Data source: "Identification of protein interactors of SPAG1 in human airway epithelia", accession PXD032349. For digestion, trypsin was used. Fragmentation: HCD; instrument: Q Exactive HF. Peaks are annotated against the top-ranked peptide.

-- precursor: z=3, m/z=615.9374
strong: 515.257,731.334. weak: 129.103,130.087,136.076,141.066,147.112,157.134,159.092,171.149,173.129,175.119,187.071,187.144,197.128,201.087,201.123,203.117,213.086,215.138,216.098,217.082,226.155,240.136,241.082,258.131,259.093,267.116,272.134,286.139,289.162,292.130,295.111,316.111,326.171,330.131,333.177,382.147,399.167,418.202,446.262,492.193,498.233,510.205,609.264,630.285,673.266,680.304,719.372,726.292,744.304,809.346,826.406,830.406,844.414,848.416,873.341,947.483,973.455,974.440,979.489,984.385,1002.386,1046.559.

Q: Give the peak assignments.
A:
175.119	y1
289.162	y2
418.202	y3
515.257	y4
258.131	y4++
630.285	y5
731.334	y6
844.414	y7
973.455	y8
295.111	b2
382.147	b3
510.205	b4
673.266	b5
744.304	b6
873.341	b7
1002.386	b8
272.134	y2-NH3
498.233	y4-NH3
826.406	y7-H2O
492.193	b4-H2O
609.264	b5-CH4SO
680.304	b6-CH4SO
726.292	b6-H2O
809.346	b7-CH4SO
984.385	b8-H2O
267.116	a2
187.144	internal-LT-CO
197.128	internal-LT-H2O
201.087	internal-AE
213.086	internal-DP
215.138	internal-LT
216.098	internal-SQ
217.082	internal-TD
241.082	internal-EE-H2O
259.093	internal-EE
292.130	internal-QY
330.131	internal-AEE
136.076	imm. Y

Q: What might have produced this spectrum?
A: M[Oxidation]FSQYAEELTDPENR (confidence 99%)
Likely co-fragmented peptide: ADVVESWIGEK, 2+, precursor 616.81. Ions: y1 147.112, b2 187.071, b3 286.139, y3 333.177, y4 446.262, y6 719.372, y7 848.416, y8 947.483